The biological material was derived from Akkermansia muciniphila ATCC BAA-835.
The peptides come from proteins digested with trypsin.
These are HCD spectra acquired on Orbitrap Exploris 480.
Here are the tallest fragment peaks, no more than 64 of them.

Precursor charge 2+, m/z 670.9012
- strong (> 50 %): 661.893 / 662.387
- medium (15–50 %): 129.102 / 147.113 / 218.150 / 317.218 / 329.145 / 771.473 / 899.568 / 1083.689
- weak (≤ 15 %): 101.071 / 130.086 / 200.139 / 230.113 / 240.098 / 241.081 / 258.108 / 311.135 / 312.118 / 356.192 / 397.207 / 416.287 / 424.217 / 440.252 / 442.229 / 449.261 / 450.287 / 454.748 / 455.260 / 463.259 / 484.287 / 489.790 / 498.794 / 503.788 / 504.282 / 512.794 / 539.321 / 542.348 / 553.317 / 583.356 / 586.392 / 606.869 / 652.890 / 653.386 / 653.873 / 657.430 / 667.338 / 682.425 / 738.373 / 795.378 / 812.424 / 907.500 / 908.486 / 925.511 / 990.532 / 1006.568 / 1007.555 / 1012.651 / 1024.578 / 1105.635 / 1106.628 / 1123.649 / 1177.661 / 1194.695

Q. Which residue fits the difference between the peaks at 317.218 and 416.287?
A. The gap amounts to 99.069; the matching residue is valine (V) at residue mass 99.068.

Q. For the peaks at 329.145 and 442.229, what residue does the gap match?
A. The gap amounts to 113.084; the matching residue is leucine or isoleucine (L/I) at residue mass 113.084.

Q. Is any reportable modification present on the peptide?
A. No, there is none to report.

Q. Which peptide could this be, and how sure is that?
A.
#1 QEALKNAGIVVAK - firm, 99%

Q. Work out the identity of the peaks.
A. a1 at 101.07 | y1-H2O at 129.10 | y1-NH3 at 130.09 | y1 at 147.11 | y2-H2O at 200.14 | y2 at 218.15 | a2 at 230.11 | b2-H2O at 240.10 | b2-NH3 at 241.08 | b2 at 258.11 | b3-H2O at 311.14 | b3-NH3 at 312.12 | y3 at 317.22 | b3 at 329.15 | NAGI internal at 356.19 | y4 at 416.29 | b4-H2O at 424.22 | b4 at 442.23 | y9++ at 450.29 | b9-NH3++ at 454.75 | b9++ at 463.26 | b10-H2O++ at 503.79 | b10-NH3++ at 504.28 | b10++ at 512.79 | y11++ at 542.35 | b11-H2O++ at 553.32 | y6 at 586.39 | y12++ at 606.87 | y7 at 657.43 | precursor-H2O++ at 661.89 | precursor-NH3++ at 662.39 | b6-NH3 at 667.34 | b7-NH3 at 738.37 | y8 at 771.47 | b8 at 812.42 | y9 at 899.57 | b9-H2O at 907.50 | b9-NH3 at 908.49 | b9 at 925.51 | b10-H2O at 1006.57 | b10-NH3 at 1007.56 | y10 at 1012.65 | b10 at 1024.58 | y11 at 1083.69 | b11-H2O at 1105.64 | b11-NH3 at 1106.63 | b11 at 1123.65 | b12-NH3 at 1177.66 | b12 at 1194.70

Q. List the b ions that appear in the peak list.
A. b2, b3, b4, b8, b9, b10, b11 and b12.

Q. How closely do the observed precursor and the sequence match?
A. Theory gives m/z 670.8985; the error is then +4.1 ppm.

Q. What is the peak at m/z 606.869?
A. The signal at m/z 606.869 corresponds to y12++, namely the last 12 residues (EALKNAGIVVAK), charge 2+.